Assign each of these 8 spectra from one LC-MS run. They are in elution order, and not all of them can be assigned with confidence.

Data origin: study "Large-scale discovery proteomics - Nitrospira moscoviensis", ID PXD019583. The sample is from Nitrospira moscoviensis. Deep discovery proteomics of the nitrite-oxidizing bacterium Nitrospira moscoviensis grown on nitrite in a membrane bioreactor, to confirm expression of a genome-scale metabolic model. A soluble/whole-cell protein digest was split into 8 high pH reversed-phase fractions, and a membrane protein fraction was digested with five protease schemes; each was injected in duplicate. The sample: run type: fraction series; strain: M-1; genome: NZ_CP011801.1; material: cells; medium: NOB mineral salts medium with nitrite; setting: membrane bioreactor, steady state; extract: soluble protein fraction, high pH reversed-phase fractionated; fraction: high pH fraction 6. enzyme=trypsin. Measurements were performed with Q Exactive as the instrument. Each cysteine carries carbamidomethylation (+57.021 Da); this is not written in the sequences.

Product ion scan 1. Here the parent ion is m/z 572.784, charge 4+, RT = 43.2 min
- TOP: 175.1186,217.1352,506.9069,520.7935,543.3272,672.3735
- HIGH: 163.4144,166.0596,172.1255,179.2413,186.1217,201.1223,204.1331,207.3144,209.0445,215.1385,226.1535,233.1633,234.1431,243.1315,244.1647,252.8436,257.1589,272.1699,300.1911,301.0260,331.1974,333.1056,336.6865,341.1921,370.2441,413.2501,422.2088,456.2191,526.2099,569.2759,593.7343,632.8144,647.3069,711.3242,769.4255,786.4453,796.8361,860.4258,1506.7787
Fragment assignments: 234.1431 y2; 331.1974 y3; 336.6865 y6++; 341.1921 b3; 422.2088 b8-NH3++; 456.2191 b4; 506.9069 b14+++; 569.2759 b11-H2O++; 672.3735 y6; 711.3242 b13++; 769.4255 y7; 860.4258 b8
Call: RPSDFSGLHGTHEPPPPFPSK at M+1, probability 90%
Backbone bonds with an ion: 8 of 20
Measured neutral mass: 2287.107 Da (M+1 peak)
Stretches of unproven order: R1-S3, F5-L8, H9-E13, P16-F18, S20-K21

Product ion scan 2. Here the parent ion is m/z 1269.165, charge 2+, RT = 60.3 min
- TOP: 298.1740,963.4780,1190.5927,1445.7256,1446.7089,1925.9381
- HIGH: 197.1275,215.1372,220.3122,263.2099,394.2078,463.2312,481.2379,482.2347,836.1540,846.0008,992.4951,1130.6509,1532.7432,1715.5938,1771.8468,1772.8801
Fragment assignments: 197.1275 b2-H2O; 215.1372 b2; 298.1740 int. PVT; 394.2078 int. PGPAA; 481.2379 int. PGPAAS; 963.4780 y21++; 992.4951 y10; 1190.5927 y12; 1445.7256 y15; 1532.7432 y16; 1925.9381 y21
Call: TLVPVTPGPAASPSAPTPASSTSSSLR at M+1, probability 90%
Backbone bonds with an ion: 6 of 26
Measured neutral mass: 2536.315 Da (M+1 peak)
Stretches of unproven order: T1-L2, V3-T6, P7-A11, P13-A15, P16-T17, P18-R27

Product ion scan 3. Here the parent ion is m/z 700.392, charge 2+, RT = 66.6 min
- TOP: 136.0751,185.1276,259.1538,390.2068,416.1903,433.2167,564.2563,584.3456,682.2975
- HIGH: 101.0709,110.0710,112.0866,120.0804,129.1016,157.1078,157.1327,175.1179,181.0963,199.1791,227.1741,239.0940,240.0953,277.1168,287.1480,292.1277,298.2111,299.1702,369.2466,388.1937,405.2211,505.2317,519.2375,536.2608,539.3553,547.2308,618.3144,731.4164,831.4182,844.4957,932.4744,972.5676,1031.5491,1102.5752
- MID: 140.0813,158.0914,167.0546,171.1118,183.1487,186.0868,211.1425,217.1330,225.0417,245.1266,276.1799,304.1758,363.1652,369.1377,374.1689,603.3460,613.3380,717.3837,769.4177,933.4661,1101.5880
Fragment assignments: 101.0709 imm(Q); 112.0866 imm(R-NH3); 157.1078 y1-H2O; 157.1327 a2; 158.0914 y1-NH3; 175.1179 y1; 185.1276 b2; 298.2111 b3; 369.2466 b4; 390.2068 y3; 505.2317 y4; 618.3144 y5; 717.3837 y6; 831.4182 y7; 932.4744 y8; 1031.5491 y9; 1102.5752 y10
Call: ALLAVTNVLN[+0.9840]SQR, probability 98%
Backbone bonds with an ion: 10 of 12
Measured neutral mass: 1398.769 Da
Stretches of unproven order: A1-L2, S11-Q12

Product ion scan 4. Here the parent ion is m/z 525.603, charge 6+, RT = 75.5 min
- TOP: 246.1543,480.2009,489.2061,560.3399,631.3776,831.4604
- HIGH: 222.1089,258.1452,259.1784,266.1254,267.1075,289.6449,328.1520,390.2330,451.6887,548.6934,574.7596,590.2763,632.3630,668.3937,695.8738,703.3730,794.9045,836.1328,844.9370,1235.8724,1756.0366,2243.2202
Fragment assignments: 246.1543 y2; 258.1452 int. GLS; 266.1254 int. HAG; 267.1075 b2; 451.6887 b9-H2O++; 480.2009 b10-H2O++; 489.2061 b10++; 703.3730 y7; 794.9045 y14++
Call: HESAEHAGTGLGLSIVHQIIQEHAGTVEAR at M+1, probability 60% or anything else, probability 40%
Measured neutral mass: 3147.574 Da (M+1 peak)

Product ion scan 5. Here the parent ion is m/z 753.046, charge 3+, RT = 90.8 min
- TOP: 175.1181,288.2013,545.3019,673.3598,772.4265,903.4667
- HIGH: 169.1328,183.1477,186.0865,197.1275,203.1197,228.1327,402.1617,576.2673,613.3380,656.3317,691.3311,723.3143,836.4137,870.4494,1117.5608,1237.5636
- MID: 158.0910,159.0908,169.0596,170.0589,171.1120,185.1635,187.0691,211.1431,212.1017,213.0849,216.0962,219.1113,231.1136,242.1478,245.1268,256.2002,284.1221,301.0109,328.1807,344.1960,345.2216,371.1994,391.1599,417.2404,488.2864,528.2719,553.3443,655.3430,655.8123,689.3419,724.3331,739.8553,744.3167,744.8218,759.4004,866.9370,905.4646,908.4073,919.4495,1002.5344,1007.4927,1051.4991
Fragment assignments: 158.0910 y1-NH3; 169.1328 int. PV-CO; 175.1181 y1; 186.0865 int. NA; 187.0691 int. AD; 197.1275 int. PV; 216.0962 int. TN; 228.1327 int. VQ; 245.1268 b2; 288.2013 y2; 328.1807 y6-H2O++; 344.1960 b3; 402.1617 int. TNAD; 417.2404 y3; 488.2864 y4; 528.2719 y5-NH3; 545.3019 y5; 576.2673 int. PVSYE; 655.3430 y6-H2O; 656.3317 y6-NH3; 673.3598 y6; 689.3419 int. PVSYEI; 772.4265 y7; 836.4137 b7; 919.4495 y8; 1051.4991 b9; 1237.5636 b11
Call: FPVSYEITNADVM[+15.9949]VQGAELR at M+2, probability 90%
Backbone bonds with an ion: 13 of 19
Measured neutral mass: 2256.116 Da (M+2 peak)
Stretches of unproven order: F1-P2, S4-I7, T8-N9, A10-D11

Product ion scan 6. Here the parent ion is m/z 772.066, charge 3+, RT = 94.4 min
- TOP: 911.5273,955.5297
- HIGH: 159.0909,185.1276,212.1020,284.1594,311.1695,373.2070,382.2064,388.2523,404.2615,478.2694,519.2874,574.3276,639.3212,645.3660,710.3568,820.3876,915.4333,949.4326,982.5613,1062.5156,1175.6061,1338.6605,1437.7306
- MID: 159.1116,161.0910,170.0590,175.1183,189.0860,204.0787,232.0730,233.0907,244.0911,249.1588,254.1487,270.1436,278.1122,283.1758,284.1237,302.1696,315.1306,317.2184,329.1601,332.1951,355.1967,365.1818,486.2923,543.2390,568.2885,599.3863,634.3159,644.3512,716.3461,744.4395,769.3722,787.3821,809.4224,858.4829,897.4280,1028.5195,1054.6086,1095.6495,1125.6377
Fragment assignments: 159.0909 imm(W); 159.1116 y3++; 161.0910 a2; 185.1276 int. LA; 189.0860 b2; 204.0787 int. CA-CO; 212.1020 int. PN; 232.0730 int. CA; 284.1594 b3-H2O; 302.1696 b3; 311.1695 int. VPN; 315.1306 int. DAQ; 317.2184 y3; 329.1601 int. AWA; 355.1967 b4-H2O; 373.2070 b4; 382.2064 int. AVPN; 388.2523 y4; 478.2694 y9++; 486.2923 b5; 519.2874 y10-NH3++; 568.2885 int. PNVAW; 574.3276 y5; 639.3212 int. PNVAWA; 645.3660 y6; 716.3461 b7; 744.4395 y7; 769.3722 b8-H2O; 787.3821 b8; 858.4829 y8; 897.4280 b9-H2O; 915.4333 b9; 955.5297 y9; 1028.5195 b10; 1054.6086 y10; 1125.6377 y11
Call: TSLALDDAQICAVPNVAWAAVK at M+1, probability 99%
Backbone bonds with an ion: 17 of 21
Measured neutral mass: 2313.176 Da (M+1 peak)
Stretches of unproven order: T1-S2, A20-K22

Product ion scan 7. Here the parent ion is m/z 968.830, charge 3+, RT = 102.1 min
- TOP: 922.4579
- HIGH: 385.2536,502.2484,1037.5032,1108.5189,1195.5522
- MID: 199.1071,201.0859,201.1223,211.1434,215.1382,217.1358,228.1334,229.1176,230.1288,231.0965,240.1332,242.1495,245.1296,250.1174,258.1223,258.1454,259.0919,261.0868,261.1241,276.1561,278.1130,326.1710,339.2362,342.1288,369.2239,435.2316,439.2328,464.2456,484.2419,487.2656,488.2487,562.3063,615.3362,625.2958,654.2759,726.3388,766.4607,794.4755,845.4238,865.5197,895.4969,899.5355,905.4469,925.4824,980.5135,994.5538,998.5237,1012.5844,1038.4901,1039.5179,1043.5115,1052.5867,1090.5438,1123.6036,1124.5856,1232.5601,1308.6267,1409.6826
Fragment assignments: 201.0859 int. AE; 201.1223 int. LS; 211.1434 int. PI; 215.1382 int. LT; 228.1334 int. GVA; 230.1288 a2; 231.0965 int. EE-CO; 240.1332 int. VTG-H2O; 258.1223 b2; 258.1454 int. VTG; 259.0919 int. EE; 339.2362 int. PIK; 439.2328 y3; 625.2958 y5; 726.3388 y6; 766.4607 b7; 895.4969 b8; 922.4579 y8; 1108.5189 y10; 1195.5522 y11; 1308.6267 y12; 1409.6826 y13
Call: WAPIKGLEGVAEELTLSADPVTGEYTR at M+2, probability 90%
Backbone bonds with an ion: 11 of 26
Measured neutral mass: 2903.468 Da (M+2 peak)
Stretches of unproven order: W1-A2, P3-L7, G9-L14, A18-D19, P20-V21, G23-E24, Y25-R27

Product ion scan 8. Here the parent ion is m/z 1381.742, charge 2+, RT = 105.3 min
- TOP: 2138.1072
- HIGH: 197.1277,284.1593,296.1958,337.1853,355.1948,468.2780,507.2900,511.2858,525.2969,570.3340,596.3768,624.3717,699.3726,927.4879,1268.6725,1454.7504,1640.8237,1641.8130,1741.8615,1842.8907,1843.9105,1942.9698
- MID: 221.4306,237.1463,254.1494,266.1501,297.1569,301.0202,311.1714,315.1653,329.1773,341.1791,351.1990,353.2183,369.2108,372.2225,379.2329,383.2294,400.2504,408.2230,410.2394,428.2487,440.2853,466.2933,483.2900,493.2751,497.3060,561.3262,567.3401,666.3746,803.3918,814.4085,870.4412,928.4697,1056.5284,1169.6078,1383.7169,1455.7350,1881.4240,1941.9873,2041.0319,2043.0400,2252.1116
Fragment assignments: 197.1277 int. VP; 254.1494 b3; 266.1501 int. PVS-H2O; 284.1593 int. PVS; 296.1958 int. VPV; 353.2183 b4; 355.1948 int. PVSA; 369.2108 int. SALP; 383.2294 int. VPVS; 468.2780 int. PVSAL; 483.2900 a6; 493.2751 b6-H2O; 511.2858 b6; 570.3340 y5; 596.3768 a7; 624.3717 b7; 699.3726 y6; 814.4085 y7; 927.4879 y8; 1056.5284 y9; 1169.6078 y10; 1268.6725 y11; 1383.7169 y12; 1454.7504 y13; 1640.8237 y14; 1641.8130 y14 isotope; 1741.8615 y15; 1842.8907 y16; 1941.9873 y17; 2041.0319 y18; 2138.1072 y19
Call: GVPVSALPVVTTWADVIELDEGRLQP at M+1, probability 99%
Backbone bonds with an ion: 18 of 25
Measured neutral mass: 2761.469 Da (M+1 peak)
Stretches of unproven order: G1-P3, S5-A6, G22-P26